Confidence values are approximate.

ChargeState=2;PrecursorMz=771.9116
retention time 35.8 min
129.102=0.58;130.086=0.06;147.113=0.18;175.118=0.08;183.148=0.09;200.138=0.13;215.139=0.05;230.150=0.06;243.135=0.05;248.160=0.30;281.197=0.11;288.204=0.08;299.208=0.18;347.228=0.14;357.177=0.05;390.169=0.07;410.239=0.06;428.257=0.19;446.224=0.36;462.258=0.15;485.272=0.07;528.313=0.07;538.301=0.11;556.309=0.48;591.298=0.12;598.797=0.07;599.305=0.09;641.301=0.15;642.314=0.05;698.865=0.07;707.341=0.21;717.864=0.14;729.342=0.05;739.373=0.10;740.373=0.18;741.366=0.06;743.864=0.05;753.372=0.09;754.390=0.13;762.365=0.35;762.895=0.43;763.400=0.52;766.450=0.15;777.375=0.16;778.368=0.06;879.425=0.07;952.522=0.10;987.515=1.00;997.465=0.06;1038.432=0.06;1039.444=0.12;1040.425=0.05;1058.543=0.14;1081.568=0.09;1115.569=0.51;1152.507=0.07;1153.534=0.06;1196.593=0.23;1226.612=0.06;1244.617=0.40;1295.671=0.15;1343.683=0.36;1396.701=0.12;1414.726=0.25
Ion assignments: 129.102 is y1-H2O, 130.086 is y1-NH3, 147.113 is y1, 200.138 is b2, 230.150 is y2-H2O, 248.160 is y2, 281.197 is b3-H2O, 299.208 is b3, 347.228 is y3, 357.177 is int(AVEG), 410.239 is b4-H2O, 428.257 is b4, 462.258 is y4, 485.272 is b5, 528.313 is a6, 538.301 is b6-H2O, 556.309 is b6, 591.298 is y5, 598.797 is b11++, 698.865 is b13++, 762.895 is parent-H2O++, 763.400 is parent-NH3++, 766.450 is b8, 777.375 is y6, 952.522 is b9, 987.515 is y8, 1058.543 is y9, 1081.568 is b10, 1115.569 is y10, 1196.593 is b11, 1226.612 is y11-H2O, 1244.617 is y11, 1295.671 is b12, 1343.683 is y12, 1396.701 is b13, 1414.726 is y13
Sequence: KAVEGAPLWEDVTK (prob. 99%)
Precursor mass error: -0.2 ppm
Matched intensity: 73%
Precursor neutral mass: 1541.809 Da
Order taken from the database: P7-L8

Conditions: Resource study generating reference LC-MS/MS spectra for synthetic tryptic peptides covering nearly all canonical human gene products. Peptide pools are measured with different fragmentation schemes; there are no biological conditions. Sample conditions: run type: standard. Ions fragmented via HCD. Origin: chemical peptide synthesis.